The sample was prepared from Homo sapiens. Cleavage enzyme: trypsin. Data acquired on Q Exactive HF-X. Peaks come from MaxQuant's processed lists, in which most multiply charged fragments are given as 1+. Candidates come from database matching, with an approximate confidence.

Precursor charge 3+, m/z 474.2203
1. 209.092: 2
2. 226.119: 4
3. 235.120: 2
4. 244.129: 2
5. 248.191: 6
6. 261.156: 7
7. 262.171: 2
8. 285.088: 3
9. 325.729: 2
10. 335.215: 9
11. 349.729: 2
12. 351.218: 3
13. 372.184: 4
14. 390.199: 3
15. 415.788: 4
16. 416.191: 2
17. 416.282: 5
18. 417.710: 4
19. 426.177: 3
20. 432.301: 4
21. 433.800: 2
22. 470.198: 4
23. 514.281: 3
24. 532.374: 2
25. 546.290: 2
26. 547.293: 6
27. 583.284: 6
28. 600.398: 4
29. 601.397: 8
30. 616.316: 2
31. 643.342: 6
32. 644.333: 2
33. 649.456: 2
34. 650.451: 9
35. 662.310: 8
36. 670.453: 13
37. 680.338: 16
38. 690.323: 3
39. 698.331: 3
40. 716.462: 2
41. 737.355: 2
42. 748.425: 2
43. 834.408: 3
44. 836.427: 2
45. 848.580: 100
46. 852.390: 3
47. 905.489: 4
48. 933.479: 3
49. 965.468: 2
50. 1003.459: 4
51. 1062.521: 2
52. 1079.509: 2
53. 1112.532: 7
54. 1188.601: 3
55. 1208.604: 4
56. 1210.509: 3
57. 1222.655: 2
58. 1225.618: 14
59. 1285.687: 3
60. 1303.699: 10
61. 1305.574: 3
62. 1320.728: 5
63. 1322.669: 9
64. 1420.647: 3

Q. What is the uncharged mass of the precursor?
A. A neutral mass of 1419.639 Da follows from (m/z − 1.00728) × 3.

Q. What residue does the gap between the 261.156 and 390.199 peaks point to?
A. With a residue mass of 129.043, glutamate (E) matches the gap of 129.043.

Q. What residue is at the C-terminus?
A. K, that is, lysine.

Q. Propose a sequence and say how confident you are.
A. {"PLDRES[Phospho]PGVENK": "near certain, 99%"}

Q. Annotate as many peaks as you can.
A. b6-H3PO4 (680.338); y11-H3PO4 (1225.618); y11++ (662.310); y2 (261.156); y10-H3PO4 (1112.532); y6 (643.342); y8++ (470.198); b8-H3PO4++ (417.710); y3-H2O (372.184); precursor (1420.647); b9-H3PO4 (933.479); b8-H3PO4 (834.408); y3 (390.199); y10 (1210.509); y11-H2O (1305.574); y2-NH3 (244.129); y5 (546.290); b10-H3PO4 (1062.521)